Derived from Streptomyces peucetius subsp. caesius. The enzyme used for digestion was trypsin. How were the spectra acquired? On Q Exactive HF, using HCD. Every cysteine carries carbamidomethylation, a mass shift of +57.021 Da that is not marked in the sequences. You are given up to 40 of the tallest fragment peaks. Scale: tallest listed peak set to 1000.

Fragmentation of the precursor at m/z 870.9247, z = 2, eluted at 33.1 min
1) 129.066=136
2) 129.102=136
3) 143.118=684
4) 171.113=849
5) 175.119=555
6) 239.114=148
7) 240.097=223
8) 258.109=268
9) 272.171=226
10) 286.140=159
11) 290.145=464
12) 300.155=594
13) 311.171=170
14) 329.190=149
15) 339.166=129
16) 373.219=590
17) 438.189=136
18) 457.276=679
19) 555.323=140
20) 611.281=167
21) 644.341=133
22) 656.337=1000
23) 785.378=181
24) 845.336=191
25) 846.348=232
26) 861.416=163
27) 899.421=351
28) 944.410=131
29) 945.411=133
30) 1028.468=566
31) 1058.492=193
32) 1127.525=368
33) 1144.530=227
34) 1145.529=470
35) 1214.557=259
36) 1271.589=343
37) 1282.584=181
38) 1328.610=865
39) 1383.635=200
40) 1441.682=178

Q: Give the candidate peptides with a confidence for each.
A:
1) AVELGGSVENEPADTPR, very strong

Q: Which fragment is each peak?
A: y6 656.337; y13 1328.610; b2 171.113; a2 143.118; b3 300.155; y3 373.219; y9 1028.468; y1 175.119; y10 1127.525; y8 899.421; y12 1271.589; y11 1214.557; y2 272.171; y7 785.378; y14 1441.682

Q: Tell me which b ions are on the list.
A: b2 and b3.

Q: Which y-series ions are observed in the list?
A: y1, y2, y3, y6, y7, y8, y9, y10, y11, y12, y13 and y14.